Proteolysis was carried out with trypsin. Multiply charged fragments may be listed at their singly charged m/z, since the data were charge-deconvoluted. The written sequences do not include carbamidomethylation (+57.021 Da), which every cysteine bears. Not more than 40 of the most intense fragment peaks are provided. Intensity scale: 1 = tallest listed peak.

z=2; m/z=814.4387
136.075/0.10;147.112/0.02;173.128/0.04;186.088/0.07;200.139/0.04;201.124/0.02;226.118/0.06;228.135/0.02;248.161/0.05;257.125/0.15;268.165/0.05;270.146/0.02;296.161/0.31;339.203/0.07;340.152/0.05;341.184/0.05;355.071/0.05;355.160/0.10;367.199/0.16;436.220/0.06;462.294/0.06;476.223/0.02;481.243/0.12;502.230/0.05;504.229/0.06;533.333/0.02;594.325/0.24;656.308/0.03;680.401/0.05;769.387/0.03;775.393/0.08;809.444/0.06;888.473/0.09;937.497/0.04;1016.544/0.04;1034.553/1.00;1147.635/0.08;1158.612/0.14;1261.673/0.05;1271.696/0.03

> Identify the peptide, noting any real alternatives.
[-17.0265]-QIAANLPQEFATLTK
Certainty: 99%

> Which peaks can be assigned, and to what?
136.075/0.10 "?";147.112/0.02 "y1";173.128/0.04 "?";186.088/0.07 "internal-AN";200.139/0.04 "internal-NL-CO";201.124/0.02 "?";226.118/0.06 "internal-PQ";228.135/0.02 "internal-NL";248.161/0.05 "y2";257.125/0.15 "internal-AAN";268.165/0.05 "a3";270.146/0.02 "?";296.161/0.31 "b3";339.203/0.07 "a4";340.152/0.05 "?";341.184/0.05 "?";355.071/0.05 "?";355.160/0.10 "internal-PQE";367.199/0.16 "b4";436.220/0.06 "?";462.294/0.06 "y4";476.223/0.02 "?";481.243/0.12 "b5";502.230/0.05 "internal-PQEF";504.229/0.06 "?";533.333/0.02 "y5";594.325/0.24 "b6";656.308/0.03 "?";680.401/0.05 "y6";769.387/0.03 "?";775.393/0.08 "?";809.444/0.06 "y7";888.473/0.09 "?";937.497/0.04 "y8";1016.544/0.04 "y9-H2O";1034.553/1.00 "y9";1147.635/0.08 "y10";1158.612/0.14 "?";1261.673/0.05 "y11";1271.696/0.03 "?"

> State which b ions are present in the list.
b3, b4, b5 and b6.